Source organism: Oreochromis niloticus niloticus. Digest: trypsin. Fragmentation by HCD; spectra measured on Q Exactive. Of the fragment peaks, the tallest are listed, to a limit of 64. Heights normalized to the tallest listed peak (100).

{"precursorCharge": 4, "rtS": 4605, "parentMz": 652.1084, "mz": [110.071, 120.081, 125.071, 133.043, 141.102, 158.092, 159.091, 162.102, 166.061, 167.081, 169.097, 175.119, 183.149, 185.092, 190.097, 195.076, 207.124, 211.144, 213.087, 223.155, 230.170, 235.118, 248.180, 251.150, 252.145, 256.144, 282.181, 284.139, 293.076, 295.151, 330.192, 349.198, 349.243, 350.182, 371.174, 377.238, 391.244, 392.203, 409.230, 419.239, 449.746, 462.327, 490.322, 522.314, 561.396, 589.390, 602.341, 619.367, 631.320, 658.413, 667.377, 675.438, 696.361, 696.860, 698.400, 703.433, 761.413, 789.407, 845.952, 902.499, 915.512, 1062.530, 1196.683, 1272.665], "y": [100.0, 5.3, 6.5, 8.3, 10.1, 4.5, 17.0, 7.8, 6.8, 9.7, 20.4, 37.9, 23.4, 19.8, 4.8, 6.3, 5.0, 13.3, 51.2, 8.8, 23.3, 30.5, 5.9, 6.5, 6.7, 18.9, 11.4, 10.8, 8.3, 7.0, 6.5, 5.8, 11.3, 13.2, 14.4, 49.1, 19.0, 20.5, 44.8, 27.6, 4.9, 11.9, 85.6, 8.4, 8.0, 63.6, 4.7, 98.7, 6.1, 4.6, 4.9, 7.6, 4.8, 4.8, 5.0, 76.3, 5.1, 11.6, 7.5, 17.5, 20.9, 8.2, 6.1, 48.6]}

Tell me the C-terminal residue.
The residue is arginine (R).

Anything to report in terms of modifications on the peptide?
Yes, the following: a TMT 6/10/11-plex tag on the N-terminus and carbamidomethylation on C13.

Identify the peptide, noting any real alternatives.
(+229.16)-FLVNPDPALHPIC(+57.02)PWPLPHR (prob. 0.99)

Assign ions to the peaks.
110.071 is imm. H; 120.081 is imm. F; 133.043 is imm. C(cam); 141.102 is PA-28 internal; 158.092 is y1-17; 159.091 is imm. W; 169.097 is PA internal; 175.119 is y1; 183.149 is PI-28 internal; 185.092 is PD-28 internal; 207.124 is HP-28 internal; 211.144 is PI internal; 213.087 is PD internal; 223.155 is LH-28 internal; 230.170 is tag ion; 235.118 is HP internal; 251.150 is LH internal; 256.144 is PW-28 internal; 282.181 is PAL internal; 284.139 is PW internal; 295.151 is y2-17; 349.243 is a1; 371.174 is PIC(+57.02) internal; 377.238 is b1; 392.203 is y3-17; 409.230 is y3; 419.239 is PALH internal; 462.327 is a2; 490.322 is b2; 522.314 is y4; 561.396 is a3; 589.390 is b3; 602.341 is y5-17; 619.367 is y5; 631.320 is PDPALH internal; 667.377 is b10^2; 675.438 is a4; 703.433 is b4; 845.952 is y14^2; 902.499 is y7; 915.512 is b6; 1062.530 is y8; 1196.683 is b9; 1272.665 is y10

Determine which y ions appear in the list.
y1, y3, y4, y5, y7, y8, y10 and y14.

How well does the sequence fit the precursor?
The theoretical value, m/z 652.1070, yields a relative error of +2.1 ppm.

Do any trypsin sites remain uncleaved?
The peptide contains none.